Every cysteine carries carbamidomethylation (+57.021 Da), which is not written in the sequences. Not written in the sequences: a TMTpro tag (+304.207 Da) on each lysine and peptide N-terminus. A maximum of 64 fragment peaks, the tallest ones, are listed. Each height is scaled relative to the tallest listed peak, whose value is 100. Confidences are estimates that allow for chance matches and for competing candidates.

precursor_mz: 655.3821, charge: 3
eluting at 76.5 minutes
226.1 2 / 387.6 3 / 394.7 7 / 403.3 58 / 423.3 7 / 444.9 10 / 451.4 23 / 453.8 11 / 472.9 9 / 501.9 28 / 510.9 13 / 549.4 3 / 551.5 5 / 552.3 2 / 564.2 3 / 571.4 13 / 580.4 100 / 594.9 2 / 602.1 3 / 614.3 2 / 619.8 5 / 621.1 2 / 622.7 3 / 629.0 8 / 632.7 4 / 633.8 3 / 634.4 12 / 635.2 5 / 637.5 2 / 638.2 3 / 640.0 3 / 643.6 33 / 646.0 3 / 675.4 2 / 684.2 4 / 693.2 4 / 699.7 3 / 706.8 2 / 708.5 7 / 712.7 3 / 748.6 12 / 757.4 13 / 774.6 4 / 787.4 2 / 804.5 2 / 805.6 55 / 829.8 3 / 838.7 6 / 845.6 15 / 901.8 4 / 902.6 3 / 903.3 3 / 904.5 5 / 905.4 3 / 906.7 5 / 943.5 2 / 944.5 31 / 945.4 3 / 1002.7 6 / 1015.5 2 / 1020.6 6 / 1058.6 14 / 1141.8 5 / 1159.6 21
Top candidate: LELGGAVNTPQEK [near certain, 99%]
PTMs: only the fixed ones
Error: +0.5 ppm
Backbone bonds with an ion: 8 of 12
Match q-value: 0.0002
Assigned peaks:
226.1 2 (unknown) / 387.6 3 (unknown) / 394.7 7 (unknown) / 403.3 58 (y4^2) / 423.3 7 (b6^2) / 444.9 10 (unknown) / 451.4 23 (y1) / 453.8 11 (y5^2) / 472.9 9 (b7^2) / 501.9 28 (y6-H2O^2) / 510.9 13 (y6^2) / 549.4 3 (unknown) / 551.5 5 (unknown) / 552.3 2 (unknown) / 564.2 3 (unknown) / 571.4 13 (b9-H2O^2) / 580.4 100 (y2) / 594.9 2 (unknown) / 602.1 3 (unknown) / 614.3 2 (unknown) / 619.8 5 (unknown) / 621.1 2 (unknown) / 622.7 3 (unknown) / 629.0 8 (b10^2) / 632.7 4 (unknown) / 633.8 3 (unknown) / 634.4 12 (unknown) / 635.2 5 (unknown) / 637.5 2 (unknown) / 638.2 3 (unknown) / 640.0 3 (unknown) / 643.6 33 (unknown) / 646.0 3 (unknown) / 675.4 2 (unknown) / 684.2 4 (unknown) / 693.2 4 (unknown) / 699.7 3 (unknown) / 706.8 2 (unknown) / 708.5 7 (y3) / 712.7 3 (unknown) / 748.6 12 (b12-H2O^2) / 757.4 13 (b12^2) / 774.6 4 (b5) / 787.4 2 (unknown) / 804.5 2 (unknown) / 805.6 55 (y4) / 829.8 3 (unknown) / 838.7 6 (unknown) / 845.6 15 (b6) / 901.8 4 (unknown) / 902.6 3 (unknown) / 903.3 3 (unknown) / 904.5 5 (unknown) / 905.4 3 (unknown) / 906.7 5 (y5) / 943.5 2 (unknown) / 944.5 31 (b7) / 945.4 3 (b7+i) / 1002.7 6 (unknown) / 1015.5 2 (unknown) / 1020.6 6 (y6) / 1058.6 14 (b8) / 1141.8 5 (b9-H2O) / 1159.6 21 (b9)

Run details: The biological source of the sample is Mus musculus. Half retinas extracted in methanol:acetonitrile:water, protein pellets resolubilized, reduced, alkylated, trypsin digested, C18 cleaned, TMTpro 16-plex labelled with pooled carrier; nanoLC 180 min on Orbitrap Eclipse with FAIMS, SPS MS3 real-time search, positive mode. Sample conditions: material: retina; mixed conditions: nine mouse strains at 4, 12 and 18 months, both sexes, plus pooled carrier channel. For digestion, trypsin was used. The measurements used Orbitrap Eclipse as the mass spectrometer and CID for fragmentation. The fragment scans are low resolution (about ±0.5 m/z).